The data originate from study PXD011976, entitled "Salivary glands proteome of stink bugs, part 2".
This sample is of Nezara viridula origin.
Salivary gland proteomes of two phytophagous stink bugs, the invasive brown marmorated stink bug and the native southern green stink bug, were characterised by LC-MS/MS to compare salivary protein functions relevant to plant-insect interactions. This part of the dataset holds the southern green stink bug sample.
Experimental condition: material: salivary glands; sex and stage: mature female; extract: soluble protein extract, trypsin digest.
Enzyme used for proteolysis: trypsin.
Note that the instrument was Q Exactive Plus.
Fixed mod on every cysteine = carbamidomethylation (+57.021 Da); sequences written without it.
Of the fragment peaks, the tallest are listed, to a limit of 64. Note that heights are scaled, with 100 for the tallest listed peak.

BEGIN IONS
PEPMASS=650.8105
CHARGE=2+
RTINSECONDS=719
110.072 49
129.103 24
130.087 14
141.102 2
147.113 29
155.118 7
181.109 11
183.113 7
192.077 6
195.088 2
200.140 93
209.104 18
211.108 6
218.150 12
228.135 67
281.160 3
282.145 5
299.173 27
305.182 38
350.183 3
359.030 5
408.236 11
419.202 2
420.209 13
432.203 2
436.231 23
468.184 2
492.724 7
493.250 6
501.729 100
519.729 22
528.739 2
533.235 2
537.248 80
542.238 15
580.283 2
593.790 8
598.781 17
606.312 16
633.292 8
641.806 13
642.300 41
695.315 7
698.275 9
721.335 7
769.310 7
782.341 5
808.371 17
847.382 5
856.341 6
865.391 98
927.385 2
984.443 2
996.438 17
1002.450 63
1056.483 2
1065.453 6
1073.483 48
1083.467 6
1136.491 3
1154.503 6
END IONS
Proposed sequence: NIAHGSDSVDSAK - 0.99
Mods: none
Elemental formula: C52H85N17O22
Theoretical neutral mass: 1299.6055 Da
Precursor error: +0.7 ppm
Protein: Nucleoside diphosphate kinase (NEZAVI_LOCUS5483, A0A9P0H2L0)
Location: 115-127
Taxon: Nezara viridula
Precursor neutral mass: 1299.606 Da
Fragment assignments: y1 at 147.113, y2 at 218.150, y3 at 305.182, y4 at 420.209, y6 at 606.312, y7 at 721.335, y8 at 808.371, y9 at 865.391, y10 at 1002.450, y10++ at 501.729, y11 at 1073.483, y11++ at 537.248, y12++ at 593.790, b2 at 228.135, b3 at 299.173, b4 at 436.231, b5 at 493.250, b6 at 580.283, b7 at 695.315, b8 at 782.341, b10 at 996.438, b11 at 1083.467, b11++ at 542.238, b12 at 1154.503, y1-H2O at 129.103, y1-NH3 at 130.087, y9-H2O at 847.382, y10-H2O at 984.443, y10-H2O++ at 492.724, y11-NH3++ at 528.739, b2-NH3 at 211.108, b3-H2O at 281.160, b3-NH3 at 282.145, b4-NH3 at 419.202, b9-H2O++ at 432.203, b11-H2O at 1065.453, b11-H2O++ at 533.235, b12-H2O at 1136.491, a2 at 200.140, a4 at 408.236, precursor-H2O++ at 641.806, precursor-NH3++ at 642.300, internal AH-CO at 181.109, internal HG at 195.088, internal AH at 209.104, imm. H at 110.072